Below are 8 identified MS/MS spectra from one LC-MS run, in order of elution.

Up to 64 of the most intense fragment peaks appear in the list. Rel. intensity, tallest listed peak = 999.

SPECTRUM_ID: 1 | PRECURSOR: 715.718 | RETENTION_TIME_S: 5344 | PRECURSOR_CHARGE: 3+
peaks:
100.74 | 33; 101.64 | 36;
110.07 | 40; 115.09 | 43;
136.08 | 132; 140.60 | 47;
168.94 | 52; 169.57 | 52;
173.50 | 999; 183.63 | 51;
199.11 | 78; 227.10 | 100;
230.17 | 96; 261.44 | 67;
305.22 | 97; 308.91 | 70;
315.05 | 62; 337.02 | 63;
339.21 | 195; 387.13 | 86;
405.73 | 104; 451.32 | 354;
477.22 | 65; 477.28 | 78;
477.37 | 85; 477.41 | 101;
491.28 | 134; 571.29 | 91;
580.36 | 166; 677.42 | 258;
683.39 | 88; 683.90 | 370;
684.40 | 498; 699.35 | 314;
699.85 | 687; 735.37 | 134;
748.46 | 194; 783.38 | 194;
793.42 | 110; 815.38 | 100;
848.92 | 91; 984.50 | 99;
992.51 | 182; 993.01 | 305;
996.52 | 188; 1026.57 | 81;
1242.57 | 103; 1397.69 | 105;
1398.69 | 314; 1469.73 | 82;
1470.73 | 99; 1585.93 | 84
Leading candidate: [TMTpro]-GRYEITEEDAPEK[TMTpro] [99%]
Annotation: 451.32 [y1] | 699.35 [b9^2+] | 677.42 [y3] | 339.21 [y3^2+] | 748.46 [y4] | 580.36 [y2] | 136.08 [imm. Y] | 793.42 [b4-NH3] | 1397.69 [b9] | 405.73 [b4^2+] | 305.22 [intact tag]

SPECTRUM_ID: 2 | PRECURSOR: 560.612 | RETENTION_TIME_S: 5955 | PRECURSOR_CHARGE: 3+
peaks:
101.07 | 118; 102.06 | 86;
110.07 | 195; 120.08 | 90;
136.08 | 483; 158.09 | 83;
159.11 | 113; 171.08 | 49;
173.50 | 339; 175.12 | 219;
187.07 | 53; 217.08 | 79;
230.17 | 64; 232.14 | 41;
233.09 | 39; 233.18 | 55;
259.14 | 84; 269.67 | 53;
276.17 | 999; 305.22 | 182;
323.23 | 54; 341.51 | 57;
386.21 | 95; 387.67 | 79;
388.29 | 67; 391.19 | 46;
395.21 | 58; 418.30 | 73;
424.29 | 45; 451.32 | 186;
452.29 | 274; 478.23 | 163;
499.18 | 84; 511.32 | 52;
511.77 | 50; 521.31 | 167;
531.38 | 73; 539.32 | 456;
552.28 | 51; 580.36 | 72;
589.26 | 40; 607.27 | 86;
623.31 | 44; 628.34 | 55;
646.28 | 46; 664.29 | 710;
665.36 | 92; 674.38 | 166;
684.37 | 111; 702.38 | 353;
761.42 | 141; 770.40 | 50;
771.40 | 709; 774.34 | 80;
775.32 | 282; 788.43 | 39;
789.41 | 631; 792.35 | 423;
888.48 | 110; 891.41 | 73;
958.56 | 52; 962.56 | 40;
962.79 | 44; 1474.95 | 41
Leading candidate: [TMTpro]-FSYSVQGESDTR [99%]
Annotation: 276.17 [y2] | 664.29 [y6] | 771.40 [b4-H2O] | 789.41 [b4] | 136.08 [imm. Y] | 539.32 [b2] | 792.35 [y7] | 702.38 [b3] | 775.32 [y7-NH3] | 452.29 [b1] | 175.12 [y1] | 305.22 [intact tag] | 521.31 [b2-H2O] | 674.38 [a3] | 478.23 [y4] | 761.42 [a4] | 101.07 [imm. Q] | 684.37 [b3-H2O] | 888.48 [b5] | 120.08 [imm. F] | 102.06 [imm. E] | 607.27 [y5] | 259.14 [y2-NH3] | 158.09 [y1-NH3] | 774.34 [y7-H2O] | 217.08 [internal ES] | 387.67 [y7-H2O^2+] | 891.41 [y8] | 187.07 [internal GE] | 511.32 [a2] | 646.28 [y6-H2O] | 391.19 [y3] | 424.29 [a1] | 589.26 [y5-H2O]

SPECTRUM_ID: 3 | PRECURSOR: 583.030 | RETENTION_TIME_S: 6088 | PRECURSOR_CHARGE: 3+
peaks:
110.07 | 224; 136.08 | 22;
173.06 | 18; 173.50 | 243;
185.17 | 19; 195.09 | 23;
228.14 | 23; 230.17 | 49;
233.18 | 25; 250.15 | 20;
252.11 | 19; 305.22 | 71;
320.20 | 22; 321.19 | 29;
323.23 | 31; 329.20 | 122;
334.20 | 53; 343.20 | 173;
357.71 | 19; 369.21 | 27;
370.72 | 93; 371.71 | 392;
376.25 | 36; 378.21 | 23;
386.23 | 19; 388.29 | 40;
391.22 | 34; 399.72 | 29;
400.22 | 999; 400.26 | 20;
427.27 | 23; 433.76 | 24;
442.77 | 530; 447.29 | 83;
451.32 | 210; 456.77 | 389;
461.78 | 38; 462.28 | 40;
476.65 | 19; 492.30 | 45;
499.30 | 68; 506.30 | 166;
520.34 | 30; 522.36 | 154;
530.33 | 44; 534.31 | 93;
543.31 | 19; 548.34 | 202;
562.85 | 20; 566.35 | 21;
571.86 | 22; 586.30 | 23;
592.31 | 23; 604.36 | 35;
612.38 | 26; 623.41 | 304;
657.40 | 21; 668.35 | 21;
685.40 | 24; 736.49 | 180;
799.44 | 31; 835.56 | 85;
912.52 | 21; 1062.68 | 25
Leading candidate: [TMTpro]-AATHGGIVITAK[TMTpro] [99%]
Annotation: 400.22 [b6^2+] | 371.71 [b5^2+] | 456.77 [b7^2+] | 623.41 [y3] | 110.07 [imm. H] | 451.32 [y1] | 548.34 [b3] | 736.49 [y4] | 343.20 [b4^2+] | 506.30 [b8^2+] | 522.36 [y2] | 835.56 [y5] | 447.29 [b2] | 305.22 [intact tag] | 334.20 [b4-H2O^2+] | 530.33 [b3-H2O] | 376.25 [b1] | 604.36 [b10-H2O^2+] | 391.22 [b6-H2O^2+] | 799.44 [b6] | 520.34 [a3] | 1062.68 [y8] | 685.40 [b4] | 228.14 [internal GGI] | 195.09 [internal HG] | 657.40 [a4] | 912.52 [b7] | 562.85 [b9^2+] | 252.11 [internal HGG]

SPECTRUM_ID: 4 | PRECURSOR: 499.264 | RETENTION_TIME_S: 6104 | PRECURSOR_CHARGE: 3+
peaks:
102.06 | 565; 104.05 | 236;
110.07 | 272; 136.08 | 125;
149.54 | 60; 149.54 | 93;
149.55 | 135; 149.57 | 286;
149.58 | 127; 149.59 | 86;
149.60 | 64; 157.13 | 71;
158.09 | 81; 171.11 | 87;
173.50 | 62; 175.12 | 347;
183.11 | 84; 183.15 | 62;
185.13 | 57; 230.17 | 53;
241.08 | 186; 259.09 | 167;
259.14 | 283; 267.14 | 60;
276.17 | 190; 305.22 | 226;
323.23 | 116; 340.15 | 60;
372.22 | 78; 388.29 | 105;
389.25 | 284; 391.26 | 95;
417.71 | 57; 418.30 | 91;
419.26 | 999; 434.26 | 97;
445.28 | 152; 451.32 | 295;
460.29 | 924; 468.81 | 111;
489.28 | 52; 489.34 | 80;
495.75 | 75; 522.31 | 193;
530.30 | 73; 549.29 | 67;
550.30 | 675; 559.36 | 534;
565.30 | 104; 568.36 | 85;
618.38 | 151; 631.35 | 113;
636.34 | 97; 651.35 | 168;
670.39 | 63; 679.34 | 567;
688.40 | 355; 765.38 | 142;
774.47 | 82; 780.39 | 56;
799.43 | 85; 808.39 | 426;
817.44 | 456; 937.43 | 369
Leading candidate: [TMTpro]-NMEEEVAITR [99%]
Annotation: 419.26 [b1] | 460.29 [y4] | 550.30 [b2] | 679.34 [b3] | 102.06 [imm. E] | 559.36 [y5] | 817.44 [y7] | 808.39 [b4] | 937.43 [b5] | 688.40 [y6] | 175.12 [y1] | 389.25 [y3] | 259.14 [y2-NH3] | 104.05 [imm. M] | 305.22 [intact tag] | 522.31 [a2] | 276.17 [y2] | 241.08 [internal EE-H2O] | 651.35 [a3] | 259.09 [internal EE] | 391.26 [a1] | 171.11 [internal VA] | 799.43 [y7-H2O] | 158.09 [y1-NH3] | 372.22 [y3-NH3] | 157.13 [internal AI-CO] | 670.39 [y6-H2O] | 185.13 [internal AI] | 780.39 [a4]

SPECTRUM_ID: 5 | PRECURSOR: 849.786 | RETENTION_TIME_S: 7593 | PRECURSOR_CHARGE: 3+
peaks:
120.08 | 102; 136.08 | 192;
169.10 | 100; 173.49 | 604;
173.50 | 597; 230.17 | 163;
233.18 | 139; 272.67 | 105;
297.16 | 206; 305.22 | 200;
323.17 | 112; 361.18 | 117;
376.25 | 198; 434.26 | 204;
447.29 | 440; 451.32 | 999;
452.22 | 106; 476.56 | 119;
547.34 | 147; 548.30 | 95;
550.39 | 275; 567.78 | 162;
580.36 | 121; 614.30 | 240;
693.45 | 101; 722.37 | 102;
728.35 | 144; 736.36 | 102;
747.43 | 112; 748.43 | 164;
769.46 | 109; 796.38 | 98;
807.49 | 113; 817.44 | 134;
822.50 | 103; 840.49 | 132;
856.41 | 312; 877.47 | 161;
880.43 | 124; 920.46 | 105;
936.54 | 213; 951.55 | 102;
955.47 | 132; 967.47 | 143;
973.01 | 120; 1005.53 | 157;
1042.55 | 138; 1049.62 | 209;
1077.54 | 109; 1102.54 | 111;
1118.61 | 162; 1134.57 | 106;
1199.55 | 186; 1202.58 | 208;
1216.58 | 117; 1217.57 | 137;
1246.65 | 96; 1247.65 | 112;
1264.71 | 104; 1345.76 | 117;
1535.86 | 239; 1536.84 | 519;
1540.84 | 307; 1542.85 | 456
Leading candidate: [TMTpro]-AAPPQESGC[Carbamidomethyl]PAQLEEQVK[TMTpro] [99%]
Annotation: 451.32 [y1] | 447.29 [b2] | 550.39 [y2] | 936.54 [y5] | 1049.62 [y6] | 1202.58 [b9] | 297.16 [internal PAQ] | 305.22 [intact tag] | 376.25 [b1] | 1042.55 [b8] | 1345.76 [y9] | 807.49 [y4] | 323.17 [internal PPQ] | 1077.54 [y17-H2O^2+] | 769.46 [b5] | 452.22 [internal PPQE]
Probable second peptide in the scan: [TMTpro]-ELAEQELEK[TMTpro], 2+, precursor 848.99. Ions: 547.34 [b2] | 580.36 [y2] | 693.45 [y3] | 747.43 [b4] | 822.50 [y4] | 1246.65 [b8]

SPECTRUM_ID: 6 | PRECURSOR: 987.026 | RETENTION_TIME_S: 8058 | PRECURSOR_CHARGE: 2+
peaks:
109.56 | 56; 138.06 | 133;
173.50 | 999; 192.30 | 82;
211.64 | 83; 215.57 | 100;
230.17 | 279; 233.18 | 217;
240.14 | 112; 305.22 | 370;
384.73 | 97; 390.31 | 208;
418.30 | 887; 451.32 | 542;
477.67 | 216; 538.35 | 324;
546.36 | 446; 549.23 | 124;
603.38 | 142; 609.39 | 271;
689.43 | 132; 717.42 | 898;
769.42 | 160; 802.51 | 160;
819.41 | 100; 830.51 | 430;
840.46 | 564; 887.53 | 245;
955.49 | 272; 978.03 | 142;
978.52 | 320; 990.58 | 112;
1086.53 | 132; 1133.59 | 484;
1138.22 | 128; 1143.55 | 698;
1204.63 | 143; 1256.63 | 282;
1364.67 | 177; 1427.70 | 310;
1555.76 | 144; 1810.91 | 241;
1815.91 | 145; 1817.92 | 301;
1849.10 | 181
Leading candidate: [TMTpro]-LQGNIGMDAC[Carbamidomethyl]ASK[TMTpro] [99%]
Annotation: 717.42 [b4] | 418.30 [b1] | 1143.55 [y8] | 840.46 [y5] | 451.32 [y1] | 1133.59 [b8] | 546.36 [b2] | 830.51 [b5] | 305.22 [intact tag] | 538.35 [y2] | 978.52 [parent-NH3^2+] | 1427.70 [y11] | 1256.63 [y9] | 955.49 [y6] | 609.39 [y3] | 887.53 [b6] | 390.31 [a1] | 1364.67 [b10] | 802.51 [a5] | 769.42 [y4] | 1555.76 [y12] | 1204.63 [b9] | 603.38 [b3] | 978.03 [parent-H2O^2+] | 1086.53 [y7] | 689.43 [a4]

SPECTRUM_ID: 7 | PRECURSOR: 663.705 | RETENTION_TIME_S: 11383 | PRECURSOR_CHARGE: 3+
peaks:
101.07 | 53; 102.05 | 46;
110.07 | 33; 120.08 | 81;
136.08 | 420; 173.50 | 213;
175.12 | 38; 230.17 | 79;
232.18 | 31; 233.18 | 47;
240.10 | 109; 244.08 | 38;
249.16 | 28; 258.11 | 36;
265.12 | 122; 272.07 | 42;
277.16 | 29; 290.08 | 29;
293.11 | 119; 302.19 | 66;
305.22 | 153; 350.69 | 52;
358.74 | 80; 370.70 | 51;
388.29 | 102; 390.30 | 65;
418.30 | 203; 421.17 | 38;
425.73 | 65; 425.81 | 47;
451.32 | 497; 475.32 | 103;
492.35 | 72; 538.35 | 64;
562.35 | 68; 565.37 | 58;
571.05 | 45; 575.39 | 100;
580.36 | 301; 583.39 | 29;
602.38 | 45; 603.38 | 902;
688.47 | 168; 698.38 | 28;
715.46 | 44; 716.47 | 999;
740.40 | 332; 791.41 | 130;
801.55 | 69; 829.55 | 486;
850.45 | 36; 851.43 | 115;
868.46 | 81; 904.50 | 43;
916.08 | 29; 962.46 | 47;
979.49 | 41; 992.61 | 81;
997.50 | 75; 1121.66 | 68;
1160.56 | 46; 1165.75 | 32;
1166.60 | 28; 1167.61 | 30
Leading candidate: [TMTpro]-LGQLIYEQC[Carbamidomethyl]EK[TMTpro] [99%]
Annotation: 716.47 [b4] | 603.38 [b3] | 451.32 [y1] | 829.55 [b5] | 136.08 [imm. Y] | 740.40 [y3] | 580.36 [y2] | 418.30 [b1] | 688.47 [a4] | 305.22 [intact tag] | 265.12 [internal YE-CO] | 293.11 [internal YE] | 851.43 [y4-NH3] | 240.10 [internal EQ-H2O] | 475.32 [b2] | 575.39 [a3] | 992.61 [b6] | 868.46 [y4] | 997.50 [y5] | 801.55 [a5] | 562.35 [y2-H2O] | 1121.66 [b7] | 390.30 [a1] | 425.73 [y4-H2O^2+] | 101.07 [imm. Q] | 370.70 [y3^2+] | 102.05 [imm. E] | 1160.56 [y6] | 272.07 [internal C[Carbamidomethyl]E-H2O] | 979.49 [y5-H2O] | 421.17 [internal YEQ] | 850.45 [y4-H2O] | 258.11 [internal EQ] | 290.08 [internal C[Carbamidomethyl]E] | 277.16 [internal IY] | 249.16 [internal IY-CO]

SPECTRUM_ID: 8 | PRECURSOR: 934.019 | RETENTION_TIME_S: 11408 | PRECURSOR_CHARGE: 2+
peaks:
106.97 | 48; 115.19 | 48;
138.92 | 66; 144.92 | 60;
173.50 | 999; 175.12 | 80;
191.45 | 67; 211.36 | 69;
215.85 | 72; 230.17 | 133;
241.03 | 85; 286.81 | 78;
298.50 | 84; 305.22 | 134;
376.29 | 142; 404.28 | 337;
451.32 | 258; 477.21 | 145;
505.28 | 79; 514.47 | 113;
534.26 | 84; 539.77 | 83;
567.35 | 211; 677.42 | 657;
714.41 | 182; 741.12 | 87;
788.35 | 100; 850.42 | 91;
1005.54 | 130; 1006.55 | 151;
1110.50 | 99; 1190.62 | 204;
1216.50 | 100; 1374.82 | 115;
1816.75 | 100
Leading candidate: [TMTpro]-VYFFGSGQPEK[TMTpro] [99%]
Annotation: 677.42 [y3] | 404.28 [b1] | 451.32 [y1] | 567.35 [b2] | 1190.62 [b8] | 714.41 [b3] | 1006.55 [y7] | 376.29 [a1] | 305.22 [intact tag] | 1005.54 [b6]

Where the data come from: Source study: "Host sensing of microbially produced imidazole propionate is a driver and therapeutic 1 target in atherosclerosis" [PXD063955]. The specimen is from Mus musculus. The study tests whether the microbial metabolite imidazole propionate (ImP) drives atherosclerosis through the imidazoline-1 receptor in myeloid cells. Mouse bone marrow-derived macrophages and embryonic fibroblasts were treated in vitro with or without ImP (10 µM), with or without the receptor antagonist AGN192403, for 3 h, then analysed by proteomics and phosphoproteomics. Digestion of the proteins employed trypsin. The spectra come from Orbitrap Fusion, and fragmentation was by HCD.